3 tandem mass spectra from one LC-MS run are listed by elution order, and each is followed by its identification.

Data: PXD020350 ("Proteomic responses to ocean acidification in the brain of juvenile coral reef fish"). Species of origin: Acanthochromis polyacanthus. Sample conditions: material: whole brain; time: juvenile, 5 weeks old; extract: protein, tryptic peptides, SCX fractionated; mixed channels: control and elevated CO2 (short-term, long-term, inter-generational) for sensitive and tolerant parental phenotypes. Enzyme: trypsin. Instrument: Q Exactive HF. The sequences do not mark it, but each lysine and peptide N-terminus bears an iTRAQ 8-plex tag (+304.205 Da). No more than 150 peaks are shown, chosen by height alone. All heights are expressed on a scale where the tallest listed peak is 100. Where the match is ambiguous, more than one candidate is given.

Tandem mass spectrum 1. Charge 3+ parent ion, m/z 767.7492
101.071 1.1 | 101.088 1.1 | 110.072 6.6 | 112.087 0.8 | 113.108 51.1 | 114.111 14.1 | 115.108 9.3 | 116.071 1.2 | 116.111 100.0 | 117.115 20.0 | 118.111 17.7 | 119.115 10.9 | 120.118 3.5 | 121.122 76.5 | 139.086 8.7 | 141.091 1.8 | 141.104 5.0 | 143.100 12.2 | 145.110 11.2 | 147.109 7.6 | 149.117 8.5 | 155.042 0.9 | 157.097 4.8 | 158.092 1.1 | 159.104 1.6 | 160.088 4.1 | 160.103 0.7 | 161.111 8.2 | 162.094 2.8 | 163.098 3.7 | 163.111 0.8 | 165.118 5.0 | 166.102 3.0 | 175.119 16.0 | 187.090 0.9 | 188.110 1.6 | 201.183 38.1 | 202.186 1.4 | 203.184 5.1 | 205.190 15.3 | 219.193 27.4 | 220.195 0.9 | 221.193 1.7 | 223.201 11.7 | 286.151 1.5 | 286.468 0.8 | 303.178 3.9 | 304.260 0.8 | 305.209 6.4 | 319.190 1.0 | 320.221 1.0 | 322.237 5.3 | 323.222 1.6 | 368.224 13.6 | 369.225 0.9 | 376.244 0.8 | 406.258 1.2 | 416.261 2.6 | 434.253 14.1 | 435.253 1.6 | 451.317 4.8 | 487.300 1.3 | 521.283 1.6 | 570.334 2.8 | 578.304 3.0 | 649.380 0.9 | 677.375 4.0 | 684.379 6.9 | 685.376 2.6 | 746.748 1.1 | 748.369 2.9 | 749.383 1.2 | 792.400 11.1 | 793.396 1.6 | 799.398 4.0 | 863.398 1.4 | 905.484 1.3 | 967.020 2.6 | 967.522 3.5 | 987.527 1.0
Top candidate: ESGVDLTKDNM[+15.9949]ALQR
Posterior probability: 0.99
Fragment ions:
Imm-Q 101.071
Imm-R-NH3 112.087
reporter 113.108
reporter 114.111
reporter 115.108
reporter 116.111
reporter 117.115
reporter 118.111
reporter 119.115
reporter 120.118
reporter 121.122
y1-NH3 158.092
y1 175.119
y2-NH3 286.151
y2 303.178
whole tag 305.209
a1 406.258
y3 416.261
b1 434.253
b1 isotope 435.253
y4 487.300
b2 521.283
y5-CH4SO 570.334
b3 578.304
a4 649.380
b4 677.375
y6-CH4SO 684.379
y6-CH4SO isotope 685.376
y6 748.369
b5 792.400
y7-CH4SO 799.398
y7 863.398
b6 905.484

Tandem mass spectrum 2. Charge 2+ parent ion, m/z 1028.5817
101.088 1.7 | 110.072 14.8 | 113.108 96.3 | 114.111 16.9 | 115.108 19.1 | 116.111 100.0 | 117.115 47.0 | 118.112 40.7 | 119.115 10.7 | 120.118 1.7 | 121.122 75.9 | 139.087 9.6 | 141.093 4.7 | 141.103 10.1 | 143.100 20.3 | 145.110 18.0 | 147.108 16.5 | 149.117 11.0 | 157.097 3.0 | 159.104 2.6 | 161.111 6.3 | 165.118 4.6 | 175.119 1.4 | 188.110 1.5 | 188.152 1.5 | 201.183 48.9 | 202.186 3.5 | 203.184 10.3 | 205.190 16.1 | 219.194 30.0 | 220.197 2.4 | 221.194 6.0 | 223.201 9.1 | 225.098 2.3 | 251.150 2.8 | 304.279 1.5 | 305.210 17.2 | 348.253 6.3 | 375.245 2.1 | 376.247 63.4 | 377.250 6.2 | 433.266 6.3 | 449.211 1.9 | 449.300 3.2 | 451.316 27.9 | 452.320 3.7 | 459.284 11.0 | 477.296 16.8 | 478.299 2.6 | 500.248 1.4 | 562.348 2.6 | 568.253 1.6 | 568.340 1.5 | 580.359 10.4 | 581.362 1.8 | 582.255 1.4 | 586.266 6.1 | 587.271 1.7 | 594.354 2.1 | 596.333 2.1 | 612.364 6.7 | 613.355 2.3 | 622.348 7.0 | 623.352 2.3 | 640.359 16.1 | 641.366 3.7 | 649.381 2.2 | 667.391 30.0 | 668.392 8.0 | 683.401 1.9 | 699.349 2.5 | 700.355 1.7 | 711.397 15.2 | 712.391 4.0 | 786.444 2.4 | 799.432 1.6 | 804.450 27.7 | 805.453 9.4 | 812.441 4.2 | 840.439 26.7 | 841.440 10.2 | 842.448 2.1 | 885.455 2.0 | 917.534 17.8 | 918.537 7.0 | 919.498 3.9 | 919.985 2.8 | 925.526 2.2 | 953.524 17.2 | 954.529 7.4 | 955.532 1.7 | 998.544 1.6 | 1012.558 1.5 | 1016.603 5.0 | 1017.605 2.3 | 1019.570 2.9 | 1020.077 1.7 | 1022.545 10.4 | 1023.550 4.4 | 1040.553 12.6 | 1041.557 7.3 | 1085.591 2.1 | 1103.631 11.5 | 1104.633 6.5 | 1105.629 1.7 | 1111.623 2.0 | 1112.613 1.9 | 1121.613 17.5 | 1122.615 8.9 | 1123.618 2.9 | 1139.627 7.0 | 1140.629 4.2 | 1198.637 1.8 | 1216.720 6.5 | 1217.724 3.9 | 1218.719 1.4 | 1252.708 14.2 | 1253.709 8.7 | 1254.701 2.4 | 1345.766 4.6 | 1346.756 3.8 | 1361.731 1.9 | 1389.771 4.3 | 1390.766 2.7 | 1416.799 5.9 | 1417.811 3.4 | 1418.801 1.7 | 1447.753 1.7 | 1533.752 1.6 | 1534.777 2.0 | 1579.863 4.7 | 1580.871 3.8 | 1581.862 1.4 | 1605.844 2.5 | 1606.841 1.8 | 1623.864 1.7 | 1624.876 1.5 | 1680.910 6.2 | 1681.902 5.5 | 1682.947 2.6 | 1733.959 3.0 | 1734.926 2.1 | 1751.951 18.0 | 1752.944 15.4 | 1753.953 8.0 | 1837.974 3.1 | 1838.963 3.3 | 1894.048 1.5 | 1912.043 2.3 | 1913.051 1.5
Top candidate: ATYAELSVLHSEK
Posterior probability: 0.99
Fragment ions:
Imm-H 110.072
reporter 113.108
reporter 114.111
reporter 115.108
reporter 116.111
reporter 117.115
reporter 118.112
reporter 119.115
reporter 120.118
reporter 121.122
internal HS 225.098
internal LH 251.150
whole tag 305.210
a1 348.253
b1 376.247
b1 isotope 377.250
a2 449.300
y1 451.316
y1 isotope 452.320
b2-H2O 459.284
b2 477.296
b2 isotope 478.299
y2-H2O 562.348
y2 580.359
y2 isotope 581.362
a3 612.364
b3-H2O 622.348
b3-H2O isotope 623.352
b3 640.359
b3 isotope 641.366
y3-H2O 649.381
y3 667.391
y3 isotope 668.392
a4 683.401
b4 711.397
y4-H2O 786.444
y4 804.450
y4 isotope 805.453
a5 812.441
b5 840.439
b5 isotope 841.440
b5 2nd isotope 842.448
y5 917.534
y5 isotope 918.537
a6 925.526
b6 953.524
b6 isotope 954.529
b6 2nd isotope 955.532
a7 1012.558
y6 1016.603
y6 isotope 1017.605
p-H2O^2 1019.570
p-H2O^2 isotope 1020.077
b7-H2O 1022.545
b7-H2O isotope 1023.550
b7 1040.553
b7 isotope 1041.557
y7 1103.631
y7 isotope 1104.633
y7 2nd isotope 1105.629
a8 1111.623
b8-H2O 1121.613
b8-H2O isotope 1122.615
b8-H2O 2nd isotope 1123.618
b8 1139.627
b8 isotope 1140.629
y8 1216.720
y8 isotope 1217.724
y8 2nd isotope 1218.719
b9 1252.708
b9 isotope 1253.709
b9 2nd isotope 1254.701
y9 1345.766
b10 1389.771
b10 isotope 1390.766
y10 1416.799
y10 isotope 1417.811
y11 1579.863
y11 isotope 1580.871
y11 2nd isotope 1581.862
b12 1605.844
b12 isotope 1606.841
y12 1680.910
y12 isotope 1681.902

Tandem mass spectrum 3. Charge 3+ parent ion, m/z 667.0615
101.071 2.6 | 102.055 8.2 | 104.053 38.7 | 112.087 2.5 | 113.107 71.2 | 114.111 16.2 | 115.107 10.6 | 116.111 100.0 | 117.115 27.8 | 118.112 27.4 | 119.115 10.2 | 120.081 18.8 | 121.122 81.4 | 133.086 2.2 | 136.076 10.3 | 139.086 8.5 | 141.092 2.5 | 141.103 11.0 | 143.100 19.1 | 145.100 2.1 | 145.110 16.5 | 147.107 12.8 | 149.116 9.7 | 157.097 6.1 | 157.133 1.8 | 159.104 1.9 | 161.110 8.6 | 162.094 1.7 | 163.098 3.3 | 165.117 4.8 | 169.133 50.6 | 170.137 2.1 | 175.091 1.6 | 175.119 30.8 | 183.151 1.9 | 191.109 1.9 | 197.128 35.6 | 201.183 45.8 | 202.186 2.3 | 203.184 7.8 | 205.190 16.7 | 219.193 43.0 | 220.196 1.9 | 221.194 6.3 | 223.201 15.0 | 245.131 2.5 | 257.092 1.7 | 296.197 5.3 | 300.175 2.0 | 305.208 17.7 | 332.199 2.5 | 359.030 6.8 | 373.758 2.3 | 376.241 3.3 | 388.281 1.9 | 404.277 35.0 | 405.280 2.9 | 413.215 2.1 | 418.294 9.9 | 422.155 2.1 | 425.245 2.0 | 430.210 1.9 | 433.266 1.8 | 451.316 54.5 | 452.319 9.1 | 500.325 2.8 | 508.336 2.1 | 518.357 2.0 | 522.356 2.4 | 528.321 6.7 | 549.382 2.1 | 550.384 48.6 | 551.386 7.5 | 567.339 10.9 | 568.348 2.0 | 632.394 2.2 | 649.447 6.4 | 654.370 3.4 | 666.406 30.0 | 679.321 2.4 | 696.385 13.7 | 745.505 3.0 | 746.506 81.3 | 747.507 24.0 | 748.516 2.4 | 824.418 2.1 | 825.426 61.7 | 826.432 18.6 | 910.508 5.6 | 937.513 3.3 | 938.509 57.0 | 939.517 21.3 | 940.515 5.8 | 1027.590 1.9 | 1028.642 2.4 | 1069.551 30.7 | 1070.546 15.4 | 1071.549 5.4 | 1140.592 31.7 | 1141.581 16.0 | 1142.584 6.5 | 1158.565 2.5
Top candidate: VYEELMAIPVVK
Posterior probability: 0.99
Fragment ions:
Imm-E 102.055
Imm-M 104.053
reporter 113.107
reporter 114.111
reporter 115.107
reporter 116.111
reporter 117.115
reporter 118.112
reporter 119.115
reporter 121.122
Imm-Y 136.076
internal PV-CO 169.133
internal PV-CO isotope 170.137
internal PV 197.128
internal LM 245.131
internal PVV 296.197
whole tag 305.208
y4^2 373.758
b1 404.277
b1 isotope 405.280
internal YEE 422.155
y1 451.316
y1 isotope 452.319
y2 550.384
y2 isotope 551.386
b2 567.339
y3 649.447
b3 696.385
y4 746.506
y4 isotope 747.507
y4 2nd isotope 748.516
b4 825.426
b4 isotope 826.432
b5 938.509
b5 isotope 939.517
b5 2nd isotope 940.515
b6 1069.551
b6 isotope 1070.546
b6 2nd isotope 1071.549
b7 1140.592